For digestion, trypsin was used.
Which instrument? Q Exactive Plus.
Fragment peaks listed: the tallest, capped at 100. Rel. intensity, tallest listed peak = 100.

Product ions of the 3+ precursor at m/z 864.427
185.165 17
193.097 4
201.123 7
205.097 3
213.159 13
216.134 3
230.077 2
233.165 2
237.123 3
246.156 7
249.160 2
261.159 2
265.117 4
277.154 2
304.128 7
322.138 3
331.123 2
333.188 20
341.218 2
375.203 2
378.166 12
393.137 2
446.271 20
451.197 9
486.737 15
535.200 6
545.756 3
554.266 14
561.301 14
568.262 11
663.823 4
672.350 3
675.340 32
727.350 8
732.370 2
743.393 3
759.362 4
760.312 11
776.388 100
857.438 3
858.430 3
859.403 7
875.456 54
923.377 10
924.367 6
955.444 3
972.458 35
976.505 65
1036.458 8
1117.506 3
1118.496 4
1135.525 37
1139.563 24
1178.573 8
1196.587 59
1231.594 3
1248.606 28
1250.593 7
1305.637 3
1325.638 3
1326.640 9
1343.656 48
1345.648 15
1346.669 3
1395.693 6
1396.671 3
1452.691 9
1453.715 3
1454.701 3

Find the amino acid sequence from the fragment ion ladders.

Precursor: m/z 864.427; charge: 3+; neutral mass: 2590.259 Da.

y ions: C-terminus first, starting mass water plus a proton (19.018):
y2 246.156: +227.138 = tentatively A + R, or L/I + N, or Q + V, order unknown
y3 333.188: +87.032 = S
y4 446.271: +113.083 = L/I
y5 561.301: +115.030 = D
y6 675.340: +114.039 = N
y7 776.388: +101.048 = T
y8 875.456: +99.068 = V
y9 976.505: +101.049 = T
y10 1139.563: +163.058 = Y
y11 1196.587: +57.024 = G
y12 1343.656: +147.069 = F
MH+ - last y ion: 1247.61 = a gap that this step does not resolve

With a proton (1.007) as the starting point, the b ladder from the N-terminus reads:
b2 213.159: +212.152 = tentatively L/I + V, order unknown
b ion 672.350: +459.191 = a gap that this step does not resolve
b ion 743.393: +71.043 = A
b ion 857.438: +114.045 = N
b ion 972.458: +115.020 = D
b ion 1135.525: +163.067 = Y
b ion 1248.606: +113.081 = L/I
b ion 1452.691: +204.085 = tentatively F + G, order unknown

That gives <212.152><459.191>ANDYLFGYTVTNDLS<227.138>; these steps do not settle the rest. Read L as L or I.

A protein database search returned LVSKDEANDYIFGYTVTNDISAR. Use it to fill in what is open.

212.152: LV, 212.152 by calculation
459.191: SKDE, 459.197 by calculation
227.138: AR, 227.138 by calculation
Total: 2590.255 Da calculated, 2590.259 Da from the precursor.

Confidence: very high, 99%
Fragment matches: 246.156: y2; 333.188: y3; 446.271: y4; 561.301: y5; 675.340: y6; 776.388: y7; 875.456: y8; 976.505: y9; 1139.563: y10; 1196.587: y11; 1343.656: y12; 213.159: b2; 672.350: b6; 743.393: b7; 857.438: b8; 972.458: b9; 486.737: b9²⁺; 1135.525: b10; 568.262: b10²⁺; 1248.606: b11; 1452.691: b13; 759.362: y7-NH3; 1178.573: y11-H2O; 1325.638: y12-H2O; 1326.640: y12-NH3; 663.823: y12-NH3²⁺; 859.403: y15-NH3²⁺; 1117.506: b10-H2O; 1118.496: b10-NH3; 185.165: a2; 201.123: internal TV; 205.097: internal FG; 216.134: internal SK; 230.077: internal ND; 233.165: internal IF-CO; 237.123: internal YT-CO; 249.160: internal YI-CO; 261.159: internal IF; 265.117: internal YT; 277.154: internal YI; 304.128: internal GYT-H2O; 322.138: internal GYT; 331.123: internal TND; 393.137: internal NDY